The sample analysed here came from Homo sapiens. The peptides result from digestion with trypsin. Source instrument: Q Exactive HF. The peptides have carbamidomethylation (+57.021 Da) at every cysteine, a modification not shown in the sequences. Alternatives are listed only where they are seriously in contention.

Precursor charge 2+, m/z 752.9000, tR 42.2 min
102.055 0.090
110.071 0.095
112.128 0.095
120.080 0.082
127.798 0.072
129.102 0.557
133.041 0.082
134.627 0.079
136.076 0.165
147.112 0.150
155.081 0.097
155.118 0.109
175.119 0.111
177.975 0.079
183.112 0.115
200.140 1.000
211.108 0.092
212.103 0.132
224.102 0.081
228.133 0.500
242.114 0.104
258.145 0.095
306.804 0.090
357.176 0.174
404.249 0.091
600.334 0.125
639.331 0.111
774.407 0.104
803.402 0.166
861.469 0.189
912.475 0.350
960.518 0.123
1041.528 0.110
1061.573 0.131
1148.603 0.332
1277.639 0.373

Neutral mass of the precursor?
A neutral mass of 1503.785 Da follows from (m/z − 1.00728) × 2.

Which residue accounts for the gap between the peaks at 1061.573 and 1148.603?
Subtraction gives 87.030, which matches the residue mass of serine (S) (87.032).

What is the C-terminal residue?
K, lysine.

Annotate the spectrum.
y1 147.112 | y3 404.249 | y7 861.469 | y8 960.518 | y9 1061.573 | y10 1148.603 | y11 1277.639 | y11²⁺ 639.331 | b2 228.133 | b3 357.176 | y1-H2O 129.102 | y2-H2O 258.145 | b2-NH3 211.108 | a2 200.140 | immonium E 102.055

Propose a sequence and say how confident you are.
NLESTVSQIEKEK, 0.99

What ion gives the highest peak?
m/z 200.140 is due to a2, that is, the first 2 residues (NL), charge 1+, minus CO.

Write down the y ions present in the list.
y1, y3, y7, y8, y9, y10 and y11.

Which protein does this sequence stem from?
Rho-associated protein kinase 1 (ROCK1, Q13464), residues 476 to 488.